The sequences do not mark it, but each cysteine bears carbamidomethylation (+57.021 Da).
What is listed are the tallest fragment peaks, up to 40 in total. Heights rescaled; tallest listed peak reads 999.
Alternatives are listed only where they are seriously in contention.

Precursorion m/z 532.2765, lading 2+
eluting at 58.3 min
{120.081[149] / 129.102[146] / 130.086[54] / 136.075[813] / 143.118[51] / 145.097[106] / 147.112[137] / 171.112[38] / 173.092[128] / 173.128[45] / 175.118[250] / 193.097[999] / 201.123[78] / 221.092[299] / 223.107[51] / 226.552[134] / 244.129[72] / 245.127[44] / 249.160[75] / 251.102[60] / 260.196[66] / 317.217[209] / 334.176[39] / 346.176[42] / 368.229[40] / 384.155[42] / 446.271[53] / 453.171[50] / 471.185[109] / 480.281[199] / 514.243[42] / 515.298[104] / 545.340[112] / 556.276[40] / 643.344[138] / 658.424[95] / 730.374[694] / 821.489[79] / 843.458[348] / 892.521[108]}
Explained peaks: 147.11 y1 +K | 260.20 y2 +L | 317.22 y3 +G | 480.28 y4 +Y | 643.34 y5 +Y | 730.37 y6 +S | 843.46 y7 +I | 221.09 b2 +GY | 334.18 b3 +I | 129.10 y1-H2O | 130.09 y1-NH3 | 193.10 a2 | 143.12 internal GL-CO | 171.11 internal GL | 173.13 internal IS-CO | 201.12 internal IS | 223.11 internal SY-CO | 251.10 internal SY | 384.16 internal YYG | 471.19 internal SYYG | 136.08 imm(Y)
ID: GYISYYGLK
Certainty: very high
Formula: C52H74N10O14
Mass error: -0.1 ppm
Bond coverage: 7 of 8
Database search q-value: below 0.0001

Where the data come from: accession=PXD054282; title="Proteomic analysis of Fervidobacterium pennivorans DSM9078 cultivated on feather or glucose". Derived from Fervidobacterium pennivorans DSM 9078. Proteins were cut into peptides with trypsin. Run on Orbitrap Exploris 480.